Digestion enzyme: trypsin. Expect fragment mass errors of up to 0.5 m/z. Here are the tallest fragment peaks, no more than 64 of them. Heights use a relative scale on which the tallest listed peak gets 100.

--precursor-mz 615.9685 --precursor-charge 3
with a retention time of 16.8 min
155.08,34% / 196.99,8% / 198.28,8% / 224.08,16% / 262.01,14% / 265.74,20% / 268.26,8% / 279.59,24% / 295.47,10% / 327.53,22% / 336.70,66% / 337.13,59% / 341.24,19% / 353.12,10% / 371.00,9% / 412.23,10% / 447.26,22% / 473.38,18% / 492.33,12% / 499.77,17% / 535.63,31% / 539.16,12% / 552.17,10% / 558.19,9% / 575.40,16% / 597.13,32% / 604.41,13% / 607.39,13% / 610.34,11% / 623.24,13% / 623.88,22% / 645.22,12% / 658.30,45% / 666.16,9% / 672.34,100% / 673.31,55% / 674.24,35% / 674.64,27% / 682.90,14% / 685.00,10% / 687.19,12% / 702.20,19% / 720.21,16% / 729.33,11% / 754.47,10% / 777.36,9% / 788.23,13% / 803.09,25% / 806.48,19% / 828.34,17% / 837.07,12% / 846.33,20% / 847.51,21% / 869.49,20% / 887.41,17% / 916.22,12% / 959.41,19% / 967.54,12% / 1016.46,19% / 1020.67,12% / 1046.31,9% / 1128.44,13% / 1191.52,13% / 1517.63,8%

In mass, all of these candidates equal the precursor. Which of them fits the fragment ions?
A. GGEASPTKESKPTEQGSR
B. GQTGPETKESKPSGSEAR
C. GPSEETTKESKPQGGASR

C, GPSEETTKESKPQGGASR.

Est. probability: 0.99
Annotated peaks: 672.34 y7; 336.70 y7^2+; 673.31 y7 M+1; 155.08 b2; 597.13 y17^3+; 535.63 y15^3+; 803.09 y15^2+; 447.26 y5; 846.33 y16^2+; 869.49 y9-H2O; 959.41 b9; 702.20 b7; 1016.46 y10; 887.41 y9; 575.40 y6; 224.08 b3-H2O or y5^2+; 262.01 y2; 623.24 y12^2+; 610.34 parent-H2O^3+; 729.33 b14^2+ or y14-H2O^2+; 353.12 b4-H2O; 558.19 b17^3+ or y6-NH3; 371.00 b4; 1046.31 b10